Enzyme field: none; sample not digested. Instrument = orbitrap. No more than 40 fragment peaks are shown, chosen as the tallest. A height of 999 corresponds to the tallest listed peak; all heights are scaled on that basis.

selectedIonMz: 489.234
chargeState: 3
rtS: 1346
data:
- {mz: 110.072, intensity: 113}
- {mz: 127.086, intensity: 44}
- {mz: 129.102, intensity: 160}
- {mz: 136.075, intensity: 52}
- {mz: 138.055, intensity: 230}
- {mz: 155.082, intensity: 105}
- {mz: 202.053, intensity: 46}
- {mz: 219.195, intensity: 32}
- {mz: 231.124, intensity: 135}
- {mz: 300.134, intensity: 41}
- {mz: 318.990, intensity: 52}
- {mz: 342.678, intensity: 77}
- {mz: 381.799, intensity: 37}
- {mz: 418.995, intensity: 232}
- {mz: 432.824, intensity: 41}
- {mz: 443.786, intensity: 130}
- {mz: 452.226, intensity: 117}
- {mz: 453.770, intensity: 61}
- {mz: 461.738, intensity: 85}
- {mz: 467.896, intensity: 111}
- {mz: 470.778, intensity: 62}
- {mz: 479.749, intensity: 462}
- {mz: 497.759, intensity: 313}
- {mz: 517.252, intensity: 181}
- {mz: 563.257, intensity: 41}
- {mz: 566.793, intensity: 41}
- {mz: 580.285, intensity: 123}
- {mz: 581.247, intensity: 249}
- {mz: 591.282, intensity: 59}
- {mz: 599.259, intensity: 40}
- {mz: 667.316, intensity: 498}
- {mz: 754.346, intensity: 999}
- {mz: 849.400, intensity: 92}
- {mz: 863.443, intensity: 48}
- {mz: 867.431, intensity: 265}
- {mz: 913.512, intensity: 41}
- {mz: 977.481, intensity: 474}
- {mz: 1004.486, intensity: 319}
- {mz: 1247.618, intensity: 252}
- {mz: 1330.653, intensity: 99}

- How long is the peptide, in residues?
  A total of 12 residues.

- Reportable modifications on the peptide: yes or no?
  Yes, namely oxidation on M2.

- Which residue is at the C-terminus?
  Tyrosine [Y].

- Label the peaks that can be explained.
  y6 at 754.346, y5 at 667.316, y8 at 1004.486, y7 at 867.431, y10 at 1247.618, b5-H2O at 581.247, y4 at 580.285, y3 at 452.226, immonium H at 110.072, b2-CH4SO at 155.082, y11-CH4SO at 1330.653, immonium Y at 136.075, b5++ at 300.134, y9++ at 566.793, y4-NH3 at 563.257, b5 at 599.259

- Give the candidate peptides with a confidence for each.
  AM[Oxidation]DKHLSSQNRY
Assignment confidence: almost certain